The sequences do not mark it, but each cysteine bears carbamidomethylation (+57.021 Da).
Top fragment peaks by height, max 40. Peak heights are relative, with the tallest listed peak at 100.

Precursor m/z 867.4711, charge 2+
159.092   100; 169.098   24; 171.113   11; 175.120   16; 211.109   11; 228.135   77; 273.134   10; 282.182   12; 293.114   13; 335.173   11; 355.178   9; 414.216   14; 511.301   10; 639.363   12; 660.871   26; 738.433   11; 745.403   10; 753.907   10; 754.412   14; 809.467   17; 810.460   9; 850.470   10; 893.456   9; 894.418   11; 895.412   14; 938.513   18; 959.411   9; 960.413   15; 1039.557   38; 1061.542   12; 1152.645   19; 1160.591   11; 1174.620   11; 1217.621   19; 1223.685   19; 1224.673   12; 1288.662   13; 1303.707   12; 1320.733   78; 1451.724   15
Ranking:
#1 INWPALTEAVQNHIK - 99%
Precursor error: +0.9 ppm | Intensity explained: 72% | Backbone bonds with an ion: 10 of 14 | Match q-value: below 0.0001 | Observed mass: 1732.928 Da
Peak identities: immonium W 159.092, y12 1320.733, b2 228.135, y9 1039.557, y12++ 660.871, PA internal 169.098, y11 1223.685, y10 1152.645, y8 938.513, y7 809.467, y13++ M+1 754.412, b3 414.216, y12-NH3 1303.707, y5 639.363, PAL internal 282.182, y6 738.433, AV internal 171.113, b2-NH3 211.109, y13++ 753.907, y4 511.301, y13-NH3++ 745.403, WPA internal 355.178

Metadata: The sample under study is from Bombyx mori. Proteins were subjected to digestion with trypsin. Instrument: Orbitrap Exploris 480, HCD.